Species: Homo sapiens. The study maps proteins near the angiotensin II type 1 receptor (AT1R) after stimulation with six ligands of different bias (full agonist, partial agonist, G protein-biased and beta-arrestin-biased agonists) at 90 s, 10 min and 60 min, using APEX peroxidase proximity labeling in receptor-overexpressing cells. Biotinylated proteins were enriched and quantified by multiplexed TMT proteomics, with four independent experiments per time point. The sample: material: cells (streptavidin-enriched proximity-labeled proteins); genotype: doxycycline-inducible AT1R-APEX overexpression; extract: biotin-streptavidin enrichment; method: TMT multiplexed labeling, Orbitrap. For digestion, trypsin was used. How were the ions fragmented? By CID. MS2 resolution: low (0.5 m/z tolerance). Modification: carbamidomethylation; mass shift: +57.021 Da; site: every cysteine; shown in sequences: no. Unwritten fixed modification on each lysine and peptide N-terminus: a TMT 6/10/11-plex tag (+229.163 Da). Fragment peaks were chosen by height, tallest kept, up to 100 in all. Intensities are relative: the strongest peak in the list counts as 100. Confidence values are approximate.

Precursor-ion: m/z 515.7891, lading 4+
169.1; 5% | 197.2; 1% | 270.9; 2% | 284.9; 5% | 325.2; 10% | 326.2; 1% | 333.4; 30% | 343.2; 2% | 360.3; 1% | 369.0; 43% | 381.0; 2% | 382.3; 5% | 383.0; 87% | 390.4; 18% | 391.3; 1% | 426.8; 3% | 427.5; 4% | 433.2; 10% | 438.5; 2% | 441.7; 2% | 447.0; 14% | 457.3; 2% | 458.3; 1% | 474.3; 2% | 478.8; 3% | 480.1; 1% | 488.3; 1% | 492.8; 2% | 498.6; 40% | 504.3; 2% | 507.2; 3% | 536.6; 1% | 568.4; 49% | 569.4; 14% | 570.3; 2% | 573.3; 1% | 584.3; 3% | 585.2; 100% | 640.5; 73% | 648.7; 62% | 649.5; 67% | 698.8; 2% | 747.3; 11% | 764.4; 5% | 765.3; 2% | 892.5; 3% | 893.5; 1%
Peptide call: LPQPVQPDPVSHCK
Est. probability: 99%
Calculated mass: 2059.1290 Da; Matched intensity: 64%; Bonds covered: 6 of 13; Protein match: Integrin beta-1 (ITGB1, P05556); Residues: 679-692; Taxon: Homo sapiens; Observed mass: 2059.127 Da; Order not fixed by the main ion series: P2-Q3, P7-D8, P9-K14
Assignments: 478.8 (y(6) 2+); 585.2 (y(8) 2+); 390.4 (y(8) 3+); 648.7 (y(9) 2+); 433.2 (y(9) 3+); 498.6 (y(11) 3+); 343.2 (b(1)); 568.4 (b(3)); 333.4 (b(4) 2+); 764.4 (b(5)); 383.0 (b(5) 2+); 892.5 (b(6)); 447.0 (b(6) 2+); 747.3 (y(11) 2+ or b(5)-NH3); 569.4 (b(3) isotope); 765.3 (b(5) isotope); 893.5 (b(6) isotope)